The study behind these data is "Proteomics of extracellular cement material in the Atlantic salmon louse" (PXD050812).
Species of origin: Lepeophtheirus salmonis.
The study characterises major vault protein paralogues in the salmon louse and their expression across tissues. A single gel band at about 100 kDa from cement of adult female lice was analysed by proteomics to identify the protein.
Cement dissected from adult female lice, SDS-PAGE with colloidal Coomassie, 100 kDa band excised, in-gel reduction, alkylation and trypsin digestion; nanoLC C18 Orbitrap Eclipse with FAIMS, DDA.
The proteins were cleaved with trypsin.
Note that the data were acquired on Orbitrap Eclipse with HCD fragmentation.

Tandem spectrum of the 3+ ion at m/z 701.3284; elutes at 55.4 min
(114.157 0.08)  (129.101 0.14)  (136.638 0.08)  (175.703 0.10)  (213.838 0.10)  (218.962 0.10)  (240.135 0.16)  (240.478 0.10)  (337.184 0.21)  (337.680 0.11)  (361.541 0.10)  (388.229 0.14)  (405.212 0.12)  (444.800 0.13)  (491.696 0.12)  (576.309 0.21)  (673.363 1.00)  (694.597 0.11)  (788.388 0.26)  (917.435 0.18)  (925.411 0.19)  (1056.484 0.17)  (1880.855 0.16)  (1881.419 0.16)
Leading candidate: EKFPYYDLEEDPSTGGVR
Reliability: strong, 90%
Also possible: -
PTMs: none; Molecular formula: C94H136N22O33; Theoretical neutral mass: 2100.9640 Da; Precursor mass error: -0.3 ppm; Explained intensity: 58%; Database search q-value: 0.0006; Residues the ladder does not order: E1-F3, P4-E9, S13-T14, G15-R18
Peak assignments: {"240.135": "b2-H2O", "337.184": "y7²⁺", "388.229": "y4", "405.212": "b3", "576.309": "y6", "673.363": "y7", "788.388": "y8", "917.435": "y9", "925.411": "b7-H2O"}